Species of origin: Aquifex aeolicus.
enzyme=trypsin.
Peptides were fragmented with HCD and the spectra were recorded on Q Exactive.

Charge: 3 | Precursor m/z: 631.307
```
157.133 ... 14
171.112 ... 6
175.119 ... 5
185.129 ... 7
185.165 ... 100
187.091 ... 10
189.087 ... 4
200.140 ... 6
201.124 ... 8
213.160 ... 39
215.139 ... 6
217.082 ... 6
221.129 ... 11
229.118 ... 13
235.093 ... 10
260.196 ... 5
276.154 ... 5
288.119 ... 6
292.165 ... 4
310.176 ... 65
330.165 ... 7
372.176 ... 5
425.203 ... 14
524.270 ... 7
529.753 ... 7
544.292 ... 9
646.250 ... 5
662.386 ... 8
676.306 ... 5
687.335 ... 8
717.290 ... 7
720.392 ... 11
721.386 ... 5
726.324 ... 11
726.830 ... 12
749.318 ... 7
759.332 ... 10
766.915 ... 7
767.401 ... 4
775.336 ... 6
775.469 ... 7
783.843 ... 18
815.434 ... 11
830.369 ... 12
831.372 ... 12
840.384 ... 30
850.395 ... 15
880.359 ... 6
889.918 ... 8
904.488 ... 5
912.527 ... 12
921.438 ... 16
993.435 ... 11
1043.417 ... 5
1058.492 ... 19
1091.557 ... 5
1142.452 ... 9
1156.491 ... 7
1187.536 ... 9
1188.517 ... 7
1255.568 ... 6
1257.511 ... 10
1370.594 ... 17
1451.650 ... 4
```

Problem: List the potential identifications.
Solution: IVIDTYEHAYYVDYK
Match confidence: 0.99

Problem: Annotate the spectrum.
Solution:
* 185.17 = a2
* 189.09 = internal DT-28
* 201.12 = internal ID-28
* 213.16 = b2
* 217.08 = internal DT
* 229.12 = internal ID
* 292.17 = y2-18
* 310.18 = y2
* 330.17 = internal IDT
* 425.20 = y3
* 524.27 = y4
* 529.75 = y8^2+
* 687.34 = y5
* 726.32 = y11^2+
* 726.83 = y11^2+ isotope
* 775.34 = y12-17^2+
* 783.84 = y12^2+
* 831.37 = y13-18^2+
* 840.38 = y13^2+
* 850.40 = y6
* 889.92 = y14^2+
* 921.44 = y7
* 1058.49 = y8
* 1187.54 = y9
* 1451.65 = y11

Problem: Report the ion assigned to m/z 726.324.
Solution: You are looking at y11^2+ at m/z 726.324, which corresponds to the last 11 residues (TYEHAYYVDYK), charge 2+.